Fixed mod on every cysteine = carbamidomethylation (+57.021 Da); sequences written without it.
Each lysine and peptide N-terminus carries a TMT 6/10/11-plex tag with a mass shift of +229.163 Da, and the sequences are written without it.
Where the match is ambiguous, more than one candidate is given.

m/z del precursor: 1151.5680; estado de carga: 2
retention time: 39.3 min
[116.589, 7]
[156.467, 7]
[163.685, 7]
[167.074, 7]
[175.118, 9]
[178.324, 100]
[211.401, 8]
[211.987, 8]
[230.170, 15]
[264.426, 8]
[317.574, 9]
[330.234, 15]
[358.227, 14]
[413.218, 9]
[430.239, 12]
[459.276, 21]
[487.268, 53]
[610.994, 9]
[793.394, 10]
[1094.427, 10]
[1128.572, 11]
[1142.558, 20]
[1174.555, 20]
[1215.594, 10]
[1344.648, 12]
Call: GAEPETGSAVSAAQCQVGPTR 0.90
PTMs: only the fixed ones; Elemental formula: C91[13C]4H157N28[15N]O35S; Theoretical neutral mass: 2301.1222 Da; Mass error: -0.3 ppm; Explained intensity: 54%; Cleavages seen: 7 of 20; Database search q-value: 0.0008; Protein match: Translation initiation factor eIF2B subunit delta (EIF2B4, Q9UI10); Position in protein: 55-75; Order not fixed by the main ion series: G1-A2, P4-S8, A9-V10, A12-V17, G18-T20
Peak assignments: y1 at 175.12 | whole tag at 230.17 | a2 at 330.23 | b2 at 358.23 | y4-NH3 at 413.22 | y4 at 430.24 | a3 at 459.28 | b3 at 487.27 | b10 at 1128.57 | precursor-H2O++ at 1142.56 | y11 at 1174.56 | b11 at 1215.59 | y13 at 1344.65

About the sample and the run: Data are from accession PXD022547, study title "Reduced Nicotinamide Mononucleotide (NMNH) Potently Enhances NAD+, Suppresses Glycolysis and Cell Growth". Taxonomy: Homo sapiens. Recorded for this sample: material: cultured cells. The digesting enzyme was trypsin. The spectra come from Orbitrap Fusion Lumos, and fragmentation was by HCD.